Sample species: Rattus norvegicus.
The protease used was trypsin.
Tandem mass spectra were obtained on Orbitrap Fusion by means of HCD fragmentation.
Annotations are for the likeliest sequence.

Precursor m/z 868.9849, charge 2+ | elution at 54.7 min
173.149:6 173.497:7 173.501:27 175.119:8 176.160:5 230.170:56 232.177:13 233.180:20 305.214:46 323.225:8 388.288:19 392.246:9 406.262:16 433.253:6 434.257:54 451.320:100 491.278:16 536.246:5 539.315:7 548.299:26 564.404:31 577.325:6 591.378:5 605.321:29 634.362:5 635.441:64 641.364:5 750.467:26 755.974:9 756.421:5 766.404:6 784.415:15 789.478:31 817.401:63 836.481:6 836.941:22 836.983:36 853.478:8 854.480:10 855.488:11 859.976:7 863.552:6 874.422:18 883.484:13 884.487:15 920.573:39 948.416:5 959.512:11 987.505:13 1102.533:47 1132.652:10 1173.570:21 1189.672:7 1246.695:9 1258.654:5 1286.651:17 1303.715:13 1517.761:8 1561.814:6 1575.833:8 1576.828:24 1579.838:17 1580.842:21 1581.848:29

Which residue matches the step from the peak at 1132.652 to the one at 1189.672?
The residue matching the gap of 57.020 is glycine (G), residue mass 57.021.

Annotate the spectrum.
451.320 y1 | 635.441 y3 | 817.401 b6 | 434.257 b1 | 1102.533 b9 | 305.214 tag ion | 920.573 y6 | 564.404 y2 | 605.321 b4 | 548.299 b3 | 750.467 y4 | 1173.570 b10 | 874.422 b7 | 1286.651 b11 | 491.278 b2 | 406.262 a1 | 1303.715 y11 | 987.505 b8 | 959.512 a8 | 1132.652 y8 | 1246.695 y10 | 1189.672 y9 | 859.976 p-H2O^2+ | 577.325 a4 | 863.552 y5 | 1258.654 a11

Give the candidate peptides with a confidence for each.
[TMTpro]-EGGGPDGLDALK[TMTpro] 0.99

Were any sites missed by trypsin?
No, none.